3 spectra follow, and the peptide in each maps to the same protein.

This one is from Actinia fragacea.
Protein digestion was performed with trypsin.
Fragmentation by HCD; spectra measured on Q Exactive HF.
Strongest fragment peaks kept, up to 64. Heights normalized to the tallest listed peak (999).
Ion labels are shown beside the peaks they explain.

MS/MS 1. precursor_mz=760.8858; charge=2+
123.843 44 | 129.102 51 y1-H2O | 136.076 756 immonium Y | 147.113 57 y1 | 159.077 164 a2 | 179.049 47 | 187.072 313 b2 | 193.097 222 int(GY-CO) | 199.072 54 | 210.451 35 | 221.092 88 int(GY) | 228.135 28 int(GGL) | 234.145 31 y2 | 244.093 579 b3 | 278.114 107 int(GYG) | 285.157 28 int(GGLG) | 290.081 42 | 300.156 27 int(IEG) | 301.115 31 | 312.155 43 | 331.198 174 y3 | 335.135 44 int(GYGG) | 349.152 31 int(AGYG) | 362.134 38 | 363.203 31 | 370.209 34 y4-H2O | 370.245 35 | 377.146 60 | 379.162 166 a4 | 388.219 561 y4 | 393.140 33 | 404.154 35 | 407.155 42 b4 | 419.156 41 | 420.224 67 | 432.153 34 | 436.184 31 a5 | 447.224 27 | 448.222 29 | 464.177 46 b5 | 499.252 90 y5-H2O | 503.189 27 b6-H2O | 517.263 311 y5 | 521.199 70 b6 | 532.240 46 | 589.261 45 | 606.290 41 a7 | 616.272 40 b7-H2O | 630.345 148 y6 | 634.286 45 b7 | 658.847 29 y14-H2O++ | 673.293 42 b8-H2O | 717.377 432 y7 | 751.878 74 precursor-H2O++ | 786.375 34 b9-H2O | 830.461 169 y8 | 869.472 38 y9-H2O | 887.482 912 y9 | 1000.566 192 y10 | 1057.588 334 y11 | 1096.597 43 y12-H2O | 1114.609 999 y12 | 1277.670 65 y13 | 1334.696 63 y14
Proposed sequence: DAGYGGLGLSIEGPSK
Conf.: 99%

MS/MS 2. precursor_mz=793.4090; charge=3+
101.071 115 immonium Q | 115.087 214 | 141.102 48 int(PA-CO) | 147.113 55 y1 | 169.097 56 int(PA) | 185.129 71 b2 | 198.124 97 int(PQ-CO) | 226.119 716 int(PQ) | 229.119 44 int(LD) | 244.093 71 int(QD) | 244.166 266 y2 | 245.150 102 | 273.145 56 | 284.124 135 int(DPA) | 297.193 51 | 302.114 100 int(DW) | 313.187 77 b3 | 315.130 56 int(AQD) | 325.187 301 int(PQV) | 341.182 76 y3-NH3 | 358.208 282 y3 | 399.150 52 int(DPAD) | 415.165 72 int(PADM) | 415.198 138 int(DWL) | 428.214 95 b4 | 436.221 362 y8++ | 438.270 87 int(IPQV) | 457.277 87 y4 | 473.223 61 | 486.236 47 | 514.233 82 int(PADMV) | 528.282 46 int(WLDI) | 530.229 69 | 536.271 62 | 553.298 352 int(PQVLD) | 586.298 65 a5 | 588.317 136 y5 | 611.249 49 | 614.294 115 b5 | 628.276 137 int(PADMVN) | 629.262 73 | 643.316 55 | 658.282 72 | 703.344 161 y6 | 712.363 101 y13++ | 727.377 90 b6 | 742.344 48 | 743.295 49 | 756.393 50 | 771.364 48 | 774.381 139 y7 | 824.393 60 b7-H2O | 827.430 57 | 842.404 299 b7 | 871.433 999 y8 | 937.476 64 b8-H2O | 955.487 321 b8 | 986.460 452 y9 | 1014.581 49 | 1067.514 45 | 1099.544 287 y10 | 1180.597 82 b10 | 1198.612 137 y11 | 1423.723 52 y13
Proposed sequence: LAQDWLDIPQVLDPADMVNPK
Conf.: 99%

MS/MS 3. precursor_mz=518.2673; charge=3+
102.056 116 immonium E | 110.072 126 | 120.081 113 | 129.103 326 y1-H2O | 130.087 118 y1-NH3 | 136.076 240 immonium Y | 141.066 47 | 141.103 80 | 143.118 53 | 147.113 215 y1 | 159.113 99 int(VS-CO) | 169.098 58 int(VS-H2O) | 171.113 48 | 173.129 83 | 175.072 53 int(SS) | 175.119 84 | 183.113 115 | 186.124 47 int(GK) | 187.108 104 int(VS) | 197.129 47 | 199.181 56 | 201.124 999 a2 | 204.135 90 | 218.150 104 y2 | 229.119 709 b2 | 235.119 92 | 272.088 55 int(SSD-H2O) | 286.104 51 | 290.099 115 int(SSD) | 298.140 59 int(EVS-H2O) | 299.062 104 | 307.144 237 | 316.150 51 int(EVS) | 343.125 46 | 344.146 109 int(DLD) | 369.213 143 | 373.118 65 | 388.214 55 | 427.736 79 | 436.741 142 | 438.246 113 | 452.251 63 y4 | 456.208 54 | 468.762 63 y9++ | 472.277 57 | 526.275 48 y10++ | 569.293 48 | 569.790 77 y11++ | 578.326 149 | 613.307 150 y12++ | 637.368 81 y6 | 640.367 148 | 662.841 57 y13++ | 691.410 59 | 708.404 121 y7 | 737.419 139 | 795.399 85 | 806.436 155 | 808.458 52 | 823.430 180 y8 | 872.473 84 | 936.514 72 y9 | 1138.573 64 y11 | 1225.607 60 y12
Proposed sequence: VEVSSDLDAGKAYAK
Conf.: 99%

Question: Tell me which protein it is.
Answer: Filamin-A-like (LOC116305872, A0A6P8IWE9, Actinia tenebrosa).